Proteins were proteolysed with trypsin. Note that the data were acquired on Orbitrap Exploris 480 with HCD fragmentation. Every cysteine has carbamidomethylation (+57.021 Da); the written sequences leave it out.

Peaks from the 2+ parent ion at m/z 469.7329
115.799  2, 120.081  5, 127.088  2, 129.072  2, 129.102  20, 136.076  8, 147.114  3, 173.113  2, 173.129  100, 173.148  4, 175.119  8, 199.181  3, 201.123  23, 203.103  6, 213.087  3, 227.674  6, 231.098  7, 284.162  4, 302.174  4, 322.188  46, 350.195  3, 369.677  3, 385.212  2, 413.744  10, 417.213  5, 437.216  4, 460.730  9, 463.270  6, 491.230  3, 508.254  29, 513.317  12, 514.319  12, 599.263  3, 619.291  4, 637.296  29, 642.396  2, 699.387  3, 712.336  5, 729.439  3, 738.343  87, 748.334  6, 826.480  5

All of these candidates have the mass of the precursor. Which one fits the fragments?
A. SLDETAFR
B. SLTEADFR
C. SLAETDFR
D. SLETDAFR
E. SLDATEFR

Choice B, SLTEADFR.

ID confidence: 0.99
Peak labels: [(175.12, "y(1)"), (322.19, "y(2)"), (437.22, "y(3)"), (508.25, "y(4)"), (637.30, "y(5)"), (738.34, "y(6)"), (369.68, "y(6)++"), (201.12, "b(2)"), (302.17, "b(3)"), (491.23, "y(4)-NH3"), (619.29, "y(5)-H2O"), (417.21, "y(7)-H2O++"), (284.16, "b(3)-H2O"), (599.26, "b(6)-H2O"), (173.13, "a(2)"), (460.73, "parent-H2O++"), (203.10, "internal-TE-CO"), (213.09, "internal-TE-H2O"), (231.10, "internal-TE"), (120.08, "imm. F")]